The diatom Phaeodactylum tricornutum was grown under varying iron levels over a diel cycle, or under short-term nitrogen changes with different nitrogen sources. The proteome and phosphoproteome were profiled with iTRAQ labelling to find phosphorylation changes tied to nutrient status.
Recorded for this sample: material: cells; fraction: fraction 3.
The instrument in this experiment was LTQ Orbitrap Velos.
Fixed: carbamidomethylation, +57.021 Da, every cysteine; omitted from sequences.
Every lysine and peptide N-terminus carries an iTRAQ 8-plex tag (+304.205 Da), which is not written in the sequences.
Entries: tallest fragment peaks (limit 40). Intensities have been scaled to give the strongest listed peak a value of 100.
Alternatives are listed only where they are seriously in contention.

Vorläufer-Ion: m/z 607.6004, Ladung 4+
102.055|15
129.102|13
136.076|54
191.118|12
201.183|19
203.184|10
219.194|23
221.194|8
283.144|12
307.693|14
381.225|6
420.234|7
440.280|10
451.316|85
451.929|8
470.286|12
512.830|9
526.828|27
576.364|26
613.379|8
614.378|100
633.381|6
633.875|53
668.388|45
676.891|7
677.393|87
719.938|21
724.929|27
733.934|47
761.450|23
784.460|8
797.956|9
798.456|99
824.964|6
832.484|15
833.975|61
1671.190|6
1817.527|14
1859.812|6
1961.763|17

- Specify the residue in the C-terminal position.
  Lysine, symbol K.

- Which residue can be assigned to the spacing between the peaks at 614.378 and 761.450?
  The spacing comes out at 147.072. That corresponds to phenylalanine (F), residue mass 147.068.

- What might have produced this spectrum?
  DKSLVDSLEAFYK (99%)

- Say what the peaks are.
  102.06 → imm E
136.08 → imm Y
307.69 → y2 2+
381.23 → y3 2+
420.23 → b1
451.32 → y1
470.29 → b3 2+
526.83 → b4 2+
576.36 → b5 2+
614.38 → y2
633.88 → b6 2+
668.39 → b7-H2O 2+
677.39 → b7 2+
724.93 → b8-H2O 2+
733.93 → b8 2+
761.45 → y3
798.46 → b9 2+
824.96 → b10-H2O 2+
832.48 → y4
833.98 → b10 2+